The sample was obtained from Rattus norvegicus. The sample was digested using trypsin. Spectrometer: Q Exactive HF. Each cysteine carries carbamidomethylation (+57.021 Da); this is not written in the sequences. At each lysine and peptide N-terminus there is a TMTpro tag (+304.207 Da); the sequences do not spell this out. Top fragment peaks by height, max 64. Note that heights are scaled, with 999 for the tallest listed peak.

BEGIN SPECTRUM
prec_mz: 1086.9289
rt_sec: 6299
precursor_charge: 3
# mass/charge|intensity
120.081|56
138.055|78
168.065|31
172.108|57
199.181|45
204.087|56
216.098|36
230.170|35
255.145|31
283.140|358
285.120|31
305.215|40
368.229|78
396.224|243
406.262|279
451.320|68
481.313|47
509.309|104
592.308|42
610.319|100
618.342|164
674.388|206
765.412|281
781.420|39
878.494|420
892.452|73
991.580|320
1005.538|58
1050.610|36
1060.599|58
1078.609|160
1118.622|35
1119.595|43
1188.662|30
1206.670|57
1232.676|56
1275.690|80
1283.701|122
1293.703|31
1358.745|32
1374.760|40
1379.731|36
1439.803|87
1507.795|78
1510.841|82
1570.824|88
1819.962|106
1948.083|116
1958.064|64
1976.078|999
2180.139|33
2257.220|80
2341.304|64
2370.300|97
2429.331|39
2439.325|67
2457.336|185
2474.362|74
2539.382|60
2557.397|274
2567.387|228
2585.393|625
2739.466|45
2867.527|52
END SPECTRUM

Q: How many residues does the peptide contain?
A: 27 residues long.

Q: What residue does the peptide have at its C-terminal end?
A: Phenylalanine, i.e. F.

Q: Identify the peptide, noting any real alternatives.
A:
- TPDFLLSQSVDQLARPPSLSQPGQLIF	very high, 99%

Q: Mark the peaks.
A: y6 674.388; y12 1283.701; y13 +R 1439.803; y14 +A 1510.841; b1 +T 406.262; b3 +PD 618.342; b4 +F 765.412; b5 +L 878.494; b6 +L 991.580; b7 +S 1078.609; b8 +Q 1206.670; b9 +S 1293.703; b11 +VD 1507.795; b15 1976.078; b18 +PPS 2257.220; b19 +L 2370.300; b20 +S 2457.336; b21 +Q 2585.393; b23 +PG 2739.466; b24 +Q 2867.527; y18-H2O 1948.083; b7-H2O 1060.599; b8-H2O 1188.662; b9-H2O 1275.690; b10-H2O 1374.760; b15-H2O 1958.064; b20-H2O 2439.325; b21-H2O 2567.387; a7 1050.610; a20 2429.331; a21 2557.397; internal SQ 216.098; internal QPG 283.140; internal PGQL 396.224; internal PGQLI 509.309; internal PPSLSQ 610.319; F immonium 120.081; whole tag 305.215

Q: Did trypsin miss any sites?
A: It has none.